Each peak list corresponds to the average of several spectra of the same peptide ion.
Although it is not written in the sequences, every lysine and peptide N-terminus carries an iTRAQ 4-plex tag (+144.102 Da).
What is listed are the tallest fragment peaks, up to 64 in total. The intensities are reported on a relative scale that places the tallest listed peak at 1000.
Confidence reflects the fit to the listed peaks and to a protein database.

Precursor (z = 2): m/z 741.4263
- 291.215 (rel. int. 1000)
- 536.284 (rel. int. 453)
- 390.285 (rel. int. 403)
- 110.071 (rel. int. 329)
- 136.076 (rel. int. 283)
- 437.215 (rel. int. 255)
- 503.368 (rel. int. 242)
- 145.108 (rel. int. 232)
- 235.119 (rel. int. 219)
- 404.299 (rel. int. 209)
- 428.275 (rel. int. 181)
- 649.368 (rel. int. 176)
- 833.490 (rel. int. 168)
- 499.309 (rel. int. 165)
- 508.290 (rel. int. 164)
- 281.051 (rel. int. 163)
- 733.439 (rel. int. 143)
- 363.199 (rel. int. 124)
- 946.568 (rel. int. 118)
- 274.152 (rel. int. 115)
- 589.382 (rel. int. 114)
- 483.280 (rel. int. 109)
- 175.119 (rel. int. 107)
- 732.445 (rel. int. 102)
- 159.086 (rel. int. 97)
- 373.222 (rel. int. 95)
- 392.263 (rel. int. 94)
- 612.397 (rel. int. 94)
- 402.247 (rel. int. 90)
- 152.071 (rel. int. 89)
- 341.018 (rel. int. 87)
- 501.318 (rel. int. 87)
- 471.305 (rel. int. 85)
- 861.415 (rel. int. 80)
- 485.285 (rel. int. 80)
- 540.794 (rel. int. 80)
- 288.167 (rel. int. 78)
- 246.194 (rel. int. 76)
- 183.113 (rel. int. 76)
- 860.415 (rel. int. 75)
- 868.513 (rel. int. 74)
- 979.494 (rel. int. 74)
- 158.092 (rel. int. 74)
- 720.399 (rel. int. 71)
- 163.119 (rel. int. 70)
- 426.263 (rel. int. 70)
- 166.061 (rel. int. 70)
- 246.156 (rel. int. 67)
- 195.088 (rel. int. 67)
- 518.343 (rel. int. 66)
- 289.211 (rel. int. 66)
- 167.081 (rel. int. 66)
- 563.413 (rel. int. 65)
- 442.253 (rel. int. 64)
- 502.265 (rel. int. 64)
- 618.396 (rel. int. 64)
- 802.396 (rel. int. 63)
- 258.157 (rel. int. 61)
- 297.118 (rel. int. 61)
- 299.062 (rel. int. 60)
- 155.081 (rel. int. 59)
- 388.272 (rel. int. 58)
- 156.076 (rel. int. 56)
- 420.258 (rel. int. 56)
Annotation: y1 +K at 291.22, y2 +V at 390.29, y3 +L at 503.37, y4 +D at 618.40, y5 +N at 732.45, y6 +T at 833.49, y7 +I at 946.57, b1 +E at 274.15, b2 +Y at 437.22, b3 +V at 536.28, b4 +I at 649.37, b7 +TND at 979.49, a1 at 246.16, a3 at 508.29, imm(Y) at 136.08, intact tag at 145.11
Ranking: {"EYVITNDLVK": "99%"}
Modifications: only the fixed ones
Chemical formula: C62[13C]6H112N14[15N]2O20
Calculated monoisotopic mass: 1480.8381 Da
Share of listed intensity explained: 46%
Order not fixed by the main ion series: none

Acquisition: Taxon: Plasmodium falciparum. Ion dissociation was performed by HCD.